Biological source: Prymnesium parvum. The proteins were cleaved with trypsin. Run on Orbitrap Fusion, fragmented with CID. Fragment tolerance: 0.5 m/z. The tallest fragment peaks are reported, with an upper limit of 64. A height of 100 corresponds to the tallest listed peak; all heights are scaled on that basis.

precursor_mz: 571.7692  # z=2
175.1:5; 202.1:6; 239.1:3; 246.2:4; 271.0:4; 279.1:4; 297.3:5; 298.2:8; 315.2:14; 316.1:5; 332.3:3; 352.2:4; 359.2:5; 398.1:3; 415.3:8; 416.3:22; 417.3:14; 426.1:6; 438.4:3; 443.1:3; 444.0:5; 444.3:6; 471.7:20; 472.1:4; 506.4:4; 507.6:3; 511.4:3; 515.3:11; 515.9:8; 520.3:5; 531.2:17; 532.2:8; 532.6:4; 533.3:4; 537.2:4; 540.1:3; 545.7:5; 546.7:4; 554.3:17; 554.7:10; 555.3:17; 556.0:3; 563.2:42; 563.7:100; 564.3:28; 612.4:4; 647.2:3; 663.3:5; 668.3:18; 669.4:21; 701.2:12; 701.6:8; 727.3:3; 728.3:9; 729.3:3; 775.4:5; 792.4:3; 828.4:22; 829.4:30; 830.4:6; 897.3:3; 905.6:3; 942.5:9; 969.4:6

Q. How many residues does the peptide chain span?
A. Length: 10 residues.

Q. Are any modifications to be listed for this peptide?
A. Yes. What should be reported: carbamidomethylation on C4.

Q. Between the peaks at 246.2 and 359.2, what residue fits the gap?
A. Taking the difference yields 113.0, in agreement with leucine or isoleucine (L/I), residue mass 113.1.

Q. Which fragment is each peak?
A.
563.7  p-NH3^2+
563.2  p-H2O^2+
416.3  y4
828.4  y7
471.7  y8^2+
668.3  y6
531.2  y5
315.2  b3
298.2  b3-NH3
532.2  y5 isotope
202.1  b2
297.3  b3-H2O
175.1  y1
359.2  y3
246.2  y2
612.4  b5
727.3  b6
897.3  b8

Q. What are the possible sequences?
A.
#1 NSLC(+57.02)HDGLAR (99%)